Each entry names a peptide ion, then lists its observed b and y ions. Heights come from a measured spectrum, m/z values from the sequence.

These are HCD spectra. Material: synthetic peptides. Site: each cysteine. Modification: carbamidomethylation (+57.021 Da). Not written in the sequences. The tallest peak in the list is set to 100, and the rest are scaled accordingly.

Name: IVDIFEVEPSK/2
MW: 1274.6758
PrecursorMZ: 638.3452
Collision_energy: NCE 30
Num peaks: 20
147.113 3 y1
213.160 39 b2
234.145 3 y2
328.187 60 b3
331.198 53 y3
418.213 2 y7 2+
441.271 5 b4
460.240 13 y4
474.755 1 y8 2+
559.309 14 y5
581.803 1 y10 2+
588.339 1 b5
688.351 19 y6
717.382 1 b6
816.450 1 b7
835.420 62 y7
945.493 1 b8
948.504 17 y8
1063.531 100 y9
1162.599 14 y10

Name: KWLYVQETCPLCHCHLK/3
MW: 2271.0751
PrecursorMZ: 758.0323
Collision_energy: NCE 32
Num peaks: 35
147.113 30 y1
260.197 23 y2
315.182 18 b2
397.256 20 y3
409.732 4 b6 2+
427.692 7 y6 2+
428.266 23 b3
524.777 6 b8 2+
532.760 40 y8 2+
557.286 29 y4
591.329 18 b4
612.775 10 y9 2+
663.299 6 y10 2+
690.397 24 b5
694.345 35 y5
727.820 6 y11 2+
791.850 10 y12 2+
818.456 12 b6
841.384 22 y13 2+
854.376 44 y6
922.916 29 y14 2+
938.421 4 b14 2+
947.499 12 b7
967.460 10 y7
979.458 32 y15 2+
1048.546 7 b8
1063.492 5 b16 2+
1064.513 100 y8
1072.497 20 y16 2+
1208.577 13 b9
1224.543 22 y9
1325.591 21 y10
1454.634 13 y11
1582.692 5 y12
1681.761 5 y13

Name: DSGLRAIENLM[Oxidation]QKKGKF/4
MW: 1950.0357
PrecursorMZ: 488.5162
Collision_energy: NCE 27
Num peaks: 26
166.086 3 y1
203.066 13 b2
260.088 1 b3
265.140 1 b5 2+
294.181 1 y2
300.659 2 b6 2+
351.203 1 y3
370.543 1 y9 3+
413.557 1 y10 3+
421.722 1 b8 2+
441.747 2 y7 2+
451.252 1 y11 3+
498.289 4 y8 2+
526.964 6 y13 3+
555.310 12 y9 2+
564.659 8 y14 3+
583.666 100 y15 3+
595.993 1 b16 3+
600.310 4 b6
612.677 18 y16 3+
619.832 16 y10 2+
676.374 1 y11 2+
711.892 1 y12 2+
713.394 1 b7
842.437 1 b8
882.487 1 y7

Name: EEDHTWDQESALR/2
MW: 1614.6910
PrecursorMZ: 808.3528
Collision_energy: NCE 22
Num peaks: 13
175.119 13 y1
446.272 27 y4
511.178 32 b4
612.226 45 b5
621.797 60 y10 2+
679.310 100 y11 2+
703.373 39 y6
798.305 9 b6
818.400 50 y7
913.332 41 b7
1004.480 75 y8
1105.527 50 y9
1441.587 9 b12

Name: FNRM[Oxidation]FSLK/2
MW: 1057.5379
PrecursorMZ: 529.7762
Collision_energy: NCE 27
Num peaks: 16
147.113 94 y1
260.197 27 y2
262.119 5 b2
347.229 12 y3
356.665 3 b5 2+
399.221 4 y6 2+
400.181 14 b6 2+
418.220 7 b3
456.242 12 y7 2+
456.723 6 b7 2+
494.297 6 y4
565.255 6 b4
712.324 12 b5
797.434 5 y6
799.356 41 b6
912.440 100 b7

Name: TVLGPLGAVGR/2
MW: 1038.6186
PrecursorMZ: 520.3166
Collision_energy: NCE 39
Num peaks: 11
175.119 61 y1
201.123 95 b2
232.140 12 y2
335.206 45 y7 2+
363.716 7 y8 2+
402.246 17 y4
459.267 71 y5
572.352 28 y6
669.404 54 y7
726.426 100 y8
839.510 91 y9

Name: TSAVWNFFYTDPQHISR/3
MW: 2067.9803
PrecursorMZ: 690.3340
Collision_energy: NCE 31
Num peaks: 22
175.119 11 y1
189.087 16 b2
260.124 38 b3
262.151 11 y2
359.193 15 b4
369.206 22 y6 2+
375.235 9 y3
477.244 5 y8 2+
512.294 17 y4
545.272 5 b5
558.775 12 y9 2+
632.309 9 y10 2+
705.844 16 y11 2+
737.405 100 y6
762.865 12 y12 2+
847.884 10 b14 2+
852.432 18 y7
855.905 16 y13 2+
953.480 36 y8
1116.515 41 b9
1116.543 41 y9
1263.612 25 y10

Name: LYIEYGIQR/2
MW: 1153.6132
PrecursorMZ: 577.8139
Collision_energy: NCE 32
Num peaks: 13
175.119 6 y1
277.155 58 b2
303.178 5 y2
318.677 1 y5 2+
390.239 5 b3
416.262 3 y3
439.740 1 y7 2+
473.283 24 y4
519.281 2 b4
636.346 57 y5
765.389 73 y6
878.473 100 y7
1041.536 16 y8

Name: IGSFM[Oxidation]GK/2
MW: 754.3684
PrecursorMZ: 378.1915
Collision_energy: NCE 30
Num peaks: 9
147.113 6 y1
171.113 19 b2
204.134 15 y2
258.145 2 b3
293.139 3 y5 2+
351.170 24 y3
498.238 11 y4
585.270 24 y5
642.292 100 y6

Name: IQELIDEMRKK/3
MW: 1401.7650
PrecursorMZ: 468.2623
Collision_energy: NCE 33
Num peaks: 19
147.113 81 y1
242.150 55 b2
275.208 15 y2
281.678 5 y4 2+
346.200 6 y5 2+
371.193 22 b3
403.713 28 y6 2+
431.309 9 y3
460.255 51 y7 2+
484.277 6 b4
516.797 35 y8 2+
562.349 28 y4
581.318 57 y9 2+
628.837 6 b10 2+
645.348 26 y10 2+
691.392 32 y5
806.419 100 y6
919.503 49 y7
1032.587 21 y8

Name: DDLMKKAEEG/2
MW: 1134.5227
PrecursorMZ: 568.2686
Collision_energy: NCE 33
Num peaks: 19
205.082 15 y2
231.061 75 b2
331.179 3 y6 2+
334.124 6 y3
344.145 91 b3
396.700 20 y7 2+
405.162 3 y4
453.242 100 y8 2+
466.231 12 b8 2+
475.186 9 b4
510.755 58 y9 2+
530.753 27 b9 2+
533.257 55 y5
661.352 79 y6
731.376 9 b6
792.392 69 y7
802.413 13 b7
905.476 10 y8
931.455 15 b8

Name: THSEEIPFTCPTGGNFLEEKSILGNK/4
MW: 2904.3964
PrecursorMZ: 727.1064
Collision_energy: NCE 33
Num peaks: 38
147.113 15 y1
239.114 21 b2
261.156 7 y2
318.177 20 y3
326.146 5 b3
397.688 13 b7 2+
431.261 14 y4
444.761 2 y8 2+
455.188 4 b4
471.222 3 b8 2+
521.746 5 b9 2+
544.345 4 y5
565.824 2 y10 2+
568.637 16 y16 3+
584.231 36 b5
621.980 5 y17 3+
631.377 11 y6
639.359 3 y11 2+
696.380 2 y12 2+
697.315 100 b6
724.891 4 y13 2+
737.037 2 y20 3+
753.402 18 y14 2+
759.472 6 y7
794.368 4 b7
803.925 16 y15 2+
852.452 86 y16 2+
888.515 9 y8
932.467 12 y17 2+
941.436 12 b8
982.991 4 y18 2+
1017.557 12 y9
1042.484 5 b9
1056.525 2 y19 2+
1130.642 7 y10
1202.515 2 b10
1277.710 3 y11
1505.796 2 y14